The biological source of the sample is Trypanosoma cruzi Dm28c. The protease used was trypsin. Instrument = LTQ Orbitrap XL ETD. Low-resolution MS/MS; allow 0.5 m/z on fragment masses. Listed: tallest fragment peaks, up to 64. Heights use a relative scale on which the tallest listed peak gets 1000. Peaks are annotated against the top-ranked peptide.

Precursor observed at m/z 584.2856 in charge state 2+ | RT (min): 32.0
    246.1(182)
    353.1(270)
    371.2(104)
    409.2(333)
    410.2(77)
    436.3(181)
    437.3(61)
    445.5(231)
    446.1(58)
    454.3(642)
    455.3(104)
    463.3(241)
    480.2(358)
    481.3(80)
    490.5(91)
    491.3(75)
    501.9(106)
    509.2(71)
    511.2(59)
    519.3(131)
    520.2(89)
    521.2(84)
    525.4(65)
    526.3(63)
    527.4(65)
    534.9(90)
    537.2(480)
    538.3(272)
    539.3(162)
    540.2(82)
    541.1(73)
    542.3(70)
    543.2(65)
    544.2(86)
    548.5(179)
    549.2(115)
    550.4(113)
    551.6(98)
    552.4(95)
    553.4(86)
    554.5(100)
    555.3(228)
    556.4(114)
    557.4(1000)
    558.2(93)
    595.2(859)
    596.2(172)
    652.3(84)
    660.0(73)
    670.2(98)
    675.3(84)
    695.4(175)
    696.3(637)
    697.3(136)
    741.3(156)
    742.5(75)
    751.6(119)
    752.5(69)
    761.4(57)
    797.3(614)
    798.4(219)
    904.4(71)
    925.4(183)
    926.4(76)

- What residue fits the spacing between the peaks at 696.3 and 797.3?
  The gap is 101.0, which matches threonine (T), residue mass 101.0.

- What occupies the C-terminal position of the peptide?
  R, arginine.

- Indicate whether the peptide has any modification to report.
  No, none.

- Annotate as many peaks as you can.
  * 246.1 = y2
* 409.2 = y3
* 480.2 = y4
* 595.2 = y5
* 696.3 = y6
* 797.3 = y7
* 925.4 = y8
* 371.2 = b3
* 353.1 = b3-H2O
* 555.3 = b5-H2O
* 670.2 = b6-H2O
* 741.3 = b7-H2O
* 904.4 = b8-H2O
* 454.3 = y8-H2O(2+) or b4-H2O
* 463.3 = y8(2+) or y4-NH3
* 410.2 = y3+i
* 481.3 = y4+i
* 596.2 = y5+i
* 697.3 = y6+i
* 798.4 = y7+i
* 926.4 = y8+i

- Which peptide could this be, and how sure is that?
  1. EIQTTDAYAR | 99%